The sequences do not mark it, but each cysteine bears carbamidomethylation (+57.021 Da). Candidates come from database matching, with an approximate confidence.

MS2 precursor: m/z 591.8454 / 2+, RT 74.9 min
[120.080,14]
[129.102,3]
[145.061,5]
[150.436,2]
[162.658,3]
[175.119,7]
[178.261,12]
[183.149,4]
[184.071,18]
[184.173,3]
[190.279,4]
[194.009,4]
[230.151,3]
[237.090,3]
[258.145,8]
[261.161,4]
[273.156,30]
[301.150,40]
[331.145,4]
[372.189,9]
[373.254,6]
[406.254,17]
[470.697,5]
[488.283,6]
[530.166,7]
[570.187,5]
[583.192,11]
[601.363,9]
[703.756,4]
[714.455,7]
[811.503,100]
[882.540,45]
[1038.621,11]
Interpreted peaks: 175.119 y1 | 373.254 y3 | 488.283 y4 | 601.363 y5 | 714.455 y6 | 811.503 y7 | 406.254 y7^2 | 882.540 y8 | 1038.621 y10 | 145.061 b1 | 301.150 b3 | 372.189 b4 | 184.071 b2-H2O | 273.156 a3
Likeliest peptide: (+43.01)-TGVAPIIDVVR (confidence 0.90)
Formula: C52H91N15O16
Precursor mass error: -0.5 ppm
Share of listed intensity explained: 74%
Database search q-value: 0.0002
Protein: Large ribosomal subunit protein uL15 (Rpl27a, P14115)
Organism: Mus musculus
Residues the ladder does not order: G2-V3

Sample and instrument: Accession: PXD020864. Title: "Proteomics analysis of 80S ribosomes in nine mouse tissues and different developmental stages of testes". The origin of the sample is Mus musculus. Recorded for this sample: material: kidney; time: adult; extract: 80S ribosome (monosome) proteins. enzyme=trypsin. Data were collected with HCD fragmentation on Orbitrap Fusion Lumos.